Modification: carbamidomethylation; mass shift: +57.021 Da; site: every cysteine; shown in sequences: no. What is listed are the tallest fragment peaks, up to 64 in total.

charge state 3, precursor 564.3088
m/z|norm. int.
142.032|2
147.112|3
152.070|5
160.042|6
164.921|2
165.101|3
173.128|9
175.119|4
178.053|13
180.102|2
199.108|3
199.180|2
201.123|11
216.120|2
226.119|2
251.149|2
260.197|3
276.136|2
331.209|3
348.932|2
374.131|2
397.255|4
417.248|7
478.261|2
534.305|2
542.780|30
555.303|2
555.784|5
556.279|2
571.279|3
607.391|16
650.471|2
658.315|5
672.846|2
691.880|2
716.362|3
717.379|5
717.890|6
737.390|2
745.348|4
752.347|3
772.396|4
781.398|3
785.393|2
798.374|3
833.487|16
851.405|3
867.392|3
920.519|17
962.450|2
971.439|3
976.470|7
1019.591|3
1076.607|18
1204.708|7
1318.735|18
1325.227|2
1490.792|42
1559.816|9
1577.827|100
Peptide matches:
#1 ISGN[Deamidated]NKGVSPEPIHLK [50%]
#2 ISGNN[Deamidated]KGVSPEPIHLK [45%]
What each peak is, taking the likeliest candidate: 147.11 y1, 173.13 a2, 201.12 b2, 251.15 int IH, 260.20 y2, 374.13 int SGN[Deamidated]N, 397.26 y3, 417.25 y7^2+, 607.39 y5, 716.36 b14^2+, 737.39 y14-NH3^2+, 833.49 y7, 920.52 y8, 1019.59 y9, 1076.61 y10, 1204.71 y11, 1318.74 y12, 1490.79 y14, 1559.82 y15-H2O, 1577.83 y15

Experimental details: This one is from Mus musculus. The sample: strain: GC-1 spermatogonial cell line; material: cell lysate; genotype: Flag-SENP8 overexpression; extract: anti-Flag immunoprecipitation, in-gel digest. Digest: trypsin. MS/MS acquired on Orbitrap Fusion Lumos. The peak lists were processed by MaxQuant, which moves fragments of known charge to their 1+ m/z.